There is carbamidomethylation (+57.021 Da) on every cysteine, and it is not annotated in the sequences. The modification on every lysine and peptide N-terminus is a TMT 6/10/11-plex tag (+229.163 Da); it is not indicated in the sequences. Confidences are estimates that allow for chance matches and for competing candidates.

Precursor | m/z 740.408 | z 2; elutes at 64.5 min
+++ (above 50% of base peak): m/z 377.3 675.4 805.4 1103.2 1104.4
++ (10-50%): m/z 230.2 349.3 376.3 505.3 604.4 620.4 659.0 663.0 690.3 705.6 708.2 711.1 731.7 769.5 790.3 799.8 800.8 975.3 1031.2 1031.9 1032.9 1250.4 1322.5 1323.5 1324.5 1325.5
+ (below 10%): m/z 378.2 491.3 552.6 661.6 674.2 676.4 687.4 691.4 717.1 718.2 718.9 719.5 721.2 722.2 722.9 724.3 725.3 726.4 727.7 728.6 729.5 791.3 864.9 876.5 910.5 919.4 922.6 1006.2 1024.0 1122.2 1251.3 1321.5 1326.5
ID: FPSEDAVEK (0.99)
Formula: C61[13C]8H108N12[15N]2O21
Bonds covered: 7 of 8
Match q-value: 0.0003
From protein: E3 SUMO-protein ligase ZNF451 (ZNF451, Q9Y4E5)
Organism: Homo sapiens
Precursor neutral mass: 1478.801 Da
Peak annotations: 349.3: a(1) | 376.3: y(1) | 377.3: b(1) | 378.2: b(1) 13C | 505.3: y(2) | 604.4: y(3) | 675.4: y(4) | 676.4: y(4) 13C | 690.3: b(4) | 731.7: precursor-H2O 2+ | 790.3: y(5) | 791.3: y(5) 13C | 805.4: b(5) | 876.5: b(6) | 919.4: y(6) | 975.3: b(7) | 1103.2: y(8) | 1104.4: y(8) 13C

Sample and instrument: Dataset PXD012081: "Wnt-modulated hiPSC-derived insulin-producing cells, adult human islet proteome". The sample comes from Homo sapiens. The sample: run type: fraction series; material: hiPSC-derived pancreatic endocrine cells and adult pancreatic islets (mixed in TMT pool); extract: basic pH reversed-phase peptide fraction. For digestion, trypsin was used. Spectra were recorded on Orbitrap Fusion using CID fragmentation. MS2 resolution: low (0.5 m/z tolerance).